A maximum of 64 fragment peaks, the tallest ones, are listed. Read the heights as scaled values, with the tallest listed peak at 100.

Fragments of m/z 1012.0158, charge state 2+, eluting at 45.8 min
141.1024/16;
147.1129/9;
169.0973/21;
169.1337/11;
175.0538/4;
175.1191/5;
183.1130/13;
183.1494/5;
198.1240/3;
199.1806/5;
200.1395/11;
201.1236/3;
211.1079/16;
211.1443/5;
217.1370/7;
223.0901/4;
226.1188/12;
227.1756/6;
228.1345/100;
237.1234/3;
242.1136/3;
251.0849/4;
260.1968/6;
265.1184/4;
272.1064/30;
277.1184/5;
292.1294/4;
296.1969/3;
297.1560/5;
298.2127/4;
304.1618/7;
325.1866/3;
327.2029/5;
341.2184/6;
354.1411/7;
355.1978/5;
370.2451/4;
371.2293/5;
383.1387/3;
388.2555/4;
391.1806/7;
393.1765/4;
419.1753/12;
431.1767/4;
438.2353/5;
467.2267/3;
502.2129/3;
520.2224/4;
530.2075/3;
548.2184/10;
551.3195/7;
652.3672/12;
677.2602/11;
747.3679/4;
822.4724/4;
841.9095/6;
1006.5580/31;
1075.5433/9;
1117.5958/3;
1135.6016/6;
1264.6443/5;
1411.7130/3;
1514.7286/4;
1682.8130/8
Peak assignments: 147.1129: y1+ +K; 260.1968: y2+ +L; 388.2555: y3+ +Q; 551.3195: y4+ +Y; 652.3672: y5+ +T; 822.4724: y7+ +GI; 1006.5580: y9+ +PS; 1135.6016: y10+ +E; 1264.6443: y11+ +E; 1411.7130: y12+ +F; 1514.7286: y13+ +C; 1682.8130: y15+ +PA; 841.9095: y15++; 228.1345: b2+ +LN; 341.2184: b3+ +I; 370.2451: y3-H2O+; 371.2293: y3-NH3+; 1117.5958: y10-H2O+; 211.1079: b2-NH3+; 200.1395: a2+; 141.1024: internal-PA-CO; 169.0973: internal-PA; 175.0538: internal-AC; 183.1494: internal-IP-CO; 211.1443: internal-IP; 223.0901: internal-CF-CO; 237.1234: internal-TY-CO; 242.1136: internal-PSG; 251.0849: internal-CF; 265.1184: internal-TY; 272.1064: internal-PAC; 277.1184: internal-FE; 292.1294: internal-YQ; 325.1866: internal-NIP; 355.1978: internal-PSGI; 393.1765: internal-TYQ; 419.1753: internal-PACF; 548.2184: internal-PACFE; 677.2602: internal-PACFEE
Putative IDs:
* LNIPACFEEPSGITYQLK [0.99]
PTMs: none | Molecular formula: C92H143N21O28S | Monoisotopic mass: 2022.0132 Da | Explained intensity: 74% | Bonds covered: 13 of 17 | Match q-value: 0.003

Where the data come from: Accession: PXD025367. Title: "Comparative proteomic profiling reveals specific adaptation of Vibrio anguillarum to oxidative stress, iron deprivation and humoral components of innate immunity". Sample conditions: organism: Vibrio anguillarum. Protease used: trypsin. The spectra come from Q Exactive, and fragmentation was by HCD.